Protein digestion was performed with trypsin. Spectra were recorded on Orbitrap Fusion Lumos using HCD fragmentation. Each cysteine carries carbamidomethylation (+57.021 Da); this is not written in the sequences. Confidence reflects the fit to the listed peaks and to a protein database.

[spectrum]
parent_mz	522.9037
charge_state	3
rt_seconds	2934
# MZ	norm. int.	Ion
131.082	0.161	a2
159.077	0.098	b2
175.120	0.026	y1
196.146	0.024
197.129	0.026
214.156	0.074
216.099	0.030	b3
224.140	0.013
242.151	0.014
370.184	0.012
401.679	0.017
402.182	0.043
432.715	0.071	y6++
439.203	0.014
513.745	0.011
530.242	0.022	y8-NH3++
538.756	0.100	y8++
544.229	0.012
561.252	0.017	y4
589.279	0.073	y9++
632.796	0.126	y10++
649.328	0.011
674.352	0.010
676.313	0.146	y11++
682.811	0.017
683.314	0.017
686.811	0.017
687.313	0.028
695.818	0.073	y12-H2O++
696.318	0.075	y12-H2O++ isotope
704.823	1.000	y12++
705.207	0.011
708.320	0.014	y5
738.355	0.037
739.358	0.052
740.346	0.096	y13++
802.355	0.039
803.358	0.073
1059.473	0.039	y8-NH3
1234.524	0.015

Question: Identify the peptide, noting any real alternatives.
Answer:
  SAGSSTPDRFPCER 99%

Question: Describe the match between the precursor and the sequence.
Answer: The m/z should be 522.9037 in theory, so the error is 0.0 ppm.

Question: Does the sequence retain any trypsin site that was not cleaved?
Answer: 1 left uncut: after R9.

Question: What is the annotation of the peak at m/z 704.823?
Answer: You are looking at y12++ at m/z 704.823, which corresponds to the last 12 residues (GSSTPDRFPCER), charge 2+.

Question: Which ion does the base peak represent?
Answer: The peak at m/z 704.823 is the ion y12++, which here means the last 12 residues (GSSTPDRFPCER), charge 2+.